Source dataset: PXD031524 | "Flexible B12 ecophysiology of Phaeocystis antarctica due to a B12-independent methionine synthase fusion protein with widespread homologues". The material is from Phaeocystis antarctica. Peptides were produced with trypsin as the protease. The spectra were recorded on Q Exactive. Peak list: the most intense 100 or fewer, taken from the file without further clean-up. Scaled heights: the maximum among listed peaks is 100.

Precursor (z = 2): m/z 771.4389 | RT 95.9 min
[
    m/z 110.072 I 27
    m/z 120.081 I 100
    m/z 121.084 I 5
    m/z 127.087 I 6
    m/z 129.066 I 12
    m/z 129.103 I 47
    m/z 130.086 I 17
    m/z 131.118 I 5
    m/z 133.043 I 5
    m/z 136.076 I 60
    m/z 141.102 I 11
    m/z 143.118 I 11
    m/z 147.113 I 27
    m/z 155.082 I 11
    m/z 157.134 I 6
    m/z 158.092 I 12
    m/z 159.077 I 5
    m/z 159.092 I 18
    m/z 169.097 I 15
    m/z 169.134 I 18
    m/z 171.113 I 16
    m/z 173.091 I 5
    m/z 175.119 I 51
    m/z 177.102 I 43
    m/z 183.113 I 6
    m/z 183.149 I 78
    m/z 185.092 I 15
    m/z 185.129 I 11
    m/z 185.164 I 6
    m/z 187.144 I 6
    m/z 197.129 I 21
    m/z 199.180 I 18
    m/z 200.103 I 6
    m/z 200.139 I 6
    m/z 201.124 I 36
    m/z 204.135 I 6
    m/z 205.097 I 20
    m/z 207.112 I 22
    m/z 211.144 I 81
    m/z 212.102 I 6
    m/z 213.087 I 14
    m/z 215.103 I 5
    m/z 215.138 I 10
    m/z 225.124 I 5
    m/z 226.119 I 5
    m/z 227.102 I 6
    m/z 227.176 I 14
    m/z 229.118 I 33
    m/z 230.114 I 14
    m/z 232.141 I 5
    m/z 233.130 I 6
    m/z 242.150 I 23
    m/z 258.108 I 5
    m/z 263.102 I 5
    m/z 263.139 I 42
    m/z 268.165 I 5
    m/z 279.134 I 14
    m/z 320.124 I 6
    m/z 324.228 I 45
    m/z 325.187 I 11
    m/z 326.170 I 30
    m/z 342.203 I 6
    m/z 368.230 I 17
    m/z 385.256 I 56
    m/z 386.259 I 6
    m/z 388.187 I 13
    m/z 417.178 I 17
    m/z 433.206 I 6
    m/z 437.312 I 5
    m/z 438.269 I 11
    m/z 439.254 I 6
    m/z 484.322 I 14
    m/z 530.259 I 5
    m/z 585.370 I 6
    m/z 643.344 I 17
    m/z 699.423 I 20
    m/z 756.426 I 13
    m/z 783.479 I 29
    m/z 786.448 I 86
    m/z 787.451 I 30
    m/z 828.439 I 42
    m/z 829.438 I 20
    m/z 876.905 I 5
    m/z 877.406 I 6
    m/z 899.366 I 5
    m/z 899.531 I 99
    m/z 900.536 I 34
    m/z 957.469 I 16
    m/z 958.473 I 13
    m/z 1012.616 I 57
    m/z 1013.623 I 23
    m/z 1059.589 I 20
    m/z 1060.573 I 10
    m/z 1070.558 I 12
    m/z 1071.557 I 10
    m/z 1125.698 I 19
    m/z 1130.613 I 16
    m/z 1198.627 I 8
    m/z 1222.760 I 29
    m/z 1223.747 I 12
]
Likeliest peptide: GFDPLLLSNTVPLR
Match confidence: near certain
Modifications: none
Monoisotopic mass: 1540.8613 Da
Mass error: +1.2 ppm
Cleavages seen: 10 of 13
Protein: Uncharacterized protein (PANT1444_LOCUS13076, A0A7S0EXK0)
Position in protein: 65-78
Protein's organism: Phaeocystis antarctica
Stretches of unproven order: G1-F2, S8-N9, P12-L13
Labelled peaks: 120.081 = F immonium, 121.084 = F immonium iso1, 158.092 = y1-NH3, 175.119 = y1, 177.102 = a2, 205.097 = b2, 320.124 = b3, 324.228 = internal-PLL, 326.170 = internal-DPL, 368.230 = y3-NH3, 385.256 = y3, 386.259 = y3 iso1, 417.178 = b4, 437.312 = internal-PLLL, 439.254 = internal-DPLL, 484.322 = y4, 530.259 = b5, 585.370 = y5, 643.344 = b6, 756.426 = b7, 786.448 = y7, 787.451 = y7 iso1, 899.531 = y8, 900.536 = y8 iso1, 1012.616 = y9, 1013.623 = y9 iso1, 1125.698 = y10, 1222.760 = y11